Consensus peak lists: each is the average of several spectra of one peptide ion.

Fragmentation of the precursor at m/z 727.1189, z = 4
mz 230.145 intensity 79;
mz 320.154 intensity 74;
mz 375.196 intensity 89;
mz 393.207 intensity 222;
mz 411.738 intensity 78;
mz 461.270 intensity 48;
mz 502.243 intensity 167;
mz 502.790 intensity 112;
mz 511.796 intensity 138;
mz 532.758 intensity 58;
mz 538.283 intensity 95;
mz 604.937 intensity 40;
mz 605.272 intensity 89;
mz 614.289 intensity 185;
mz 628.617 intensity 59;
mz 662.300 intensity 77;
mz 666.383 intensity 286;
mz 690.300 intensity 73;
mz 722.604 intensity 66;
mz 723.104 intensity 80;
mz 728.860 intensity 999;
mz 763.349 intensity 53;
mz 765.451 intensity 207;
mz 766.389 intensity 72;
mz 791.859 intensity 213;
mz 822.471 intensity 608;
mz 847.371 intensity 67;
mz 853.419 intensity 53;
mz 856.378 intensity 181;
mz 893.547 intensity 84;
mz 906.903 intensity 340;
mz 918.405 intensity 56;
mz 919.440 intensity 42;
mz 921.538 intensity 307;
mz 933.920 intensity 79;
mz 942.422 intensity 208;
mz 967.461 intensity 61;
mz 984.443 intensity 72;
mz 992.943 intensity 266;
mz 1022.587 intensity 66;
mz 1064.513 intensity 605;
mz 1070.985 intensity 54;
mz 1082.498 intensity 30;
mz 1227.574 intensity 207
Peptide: VLRPAEVGVTATEGGAHATEEAEKPEEK (90%)
Modified residues: none; Elemental formula: C123H201N35O46; Theoretical neutral mass: 2904.4465 Da; Backbone bonds with an ion: 10 of 27; Order not shown by the fragments: V1-E6, G15-K24, P25-K28
Annotation: {"b8": 822.471, "y17²⁺": 906.903, "b9": 921.538, "b6": 666.383, "y19²⁺": 992.943, "y15²⁺": 791.859, "y18²⁺": 942.422, "b7": 765.451, "y16²⁺": 856.378, "y4": 502.243, "b10²⁺": 511.796, "b10-H2O²⁺": 502.790, "a9": 893.547, "b8²⁺": 411.738, "y19³⁺": 662.300, "y16-H2O²⁺": 847.371, "p-H2O⁴⁺": 722.604, "b10": 1022.587, "y18³⁺": 628.617, "y21²⁺": 1070.985, "y14²⁺": 763.349, "b9²⁺": 461.270, "y17³⁺": 604.937}

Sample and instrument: Sample: Zea mays. The fragments were produced by CID.